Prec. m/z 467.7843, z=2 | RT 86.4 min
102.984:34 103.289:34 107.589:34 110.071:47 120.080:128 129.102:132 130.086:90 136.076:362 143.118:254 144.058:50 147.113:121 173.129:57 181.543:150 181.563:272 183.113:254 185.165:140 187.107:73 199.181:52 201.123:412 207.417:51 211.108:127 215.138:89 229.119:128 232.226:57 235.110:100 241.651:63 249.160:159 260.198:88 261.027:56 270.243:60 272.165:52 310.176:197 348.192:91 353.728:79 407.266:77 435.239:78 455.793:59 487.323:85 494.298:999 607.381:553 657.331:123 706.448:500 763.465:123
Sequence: EVVISFIK
Estimated confidence: 99%
Mods: none
Monoisotopic mass: 933.5535 Da
Mass error: +0.6 ppm
Intensity explained: 57%
Protein: 2'-5'-oligoadenylate synthase-like protein 2 (Oasl2, Q9Z2F2)
Taxon: Mus musculus
Neutral mass: 933.554 Da
Stretches of unproven order: E1-V2
Peaks accounted for: [(147.11, "y1"), (260.20, "y2"), (407.27, "y3"), (494.30, "y4"), (607.38, "y5"), (706.45, "y6"), (353.73, "y6^2"), (229.12, "b2"), (129.10, "y1-H2O"), (130.09, "y1-NH3"), (211.11, "b2-H2O"), (310.18, "b3-H2O"), (201.12, "a2"), (235.11, "SF internal"), (348.19, "ISF internal"), (120.08, "F immonium")]

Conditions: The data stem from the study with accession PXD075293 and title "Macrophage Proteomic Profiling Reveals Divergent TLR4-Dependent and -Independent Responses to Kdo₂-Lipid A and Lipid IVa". The sample is from Mus musculus. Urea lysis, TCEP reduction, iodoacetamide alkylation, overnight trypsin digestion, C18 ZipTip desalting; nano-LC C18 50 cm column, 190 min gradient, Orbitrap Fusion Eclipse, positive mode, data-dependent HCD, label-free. Sample details: strain: immortalized bone-marrow-derived macrophages (iBMDM); material: cells; genotype: wild type; treatment: Pam3CSK4 priming then transfected Kdo2-lipid A (double stimulation); time: 6 h priming then 24 h transfection. Digestion enzyme: trypsin. The experiment used HCD for fragmentation.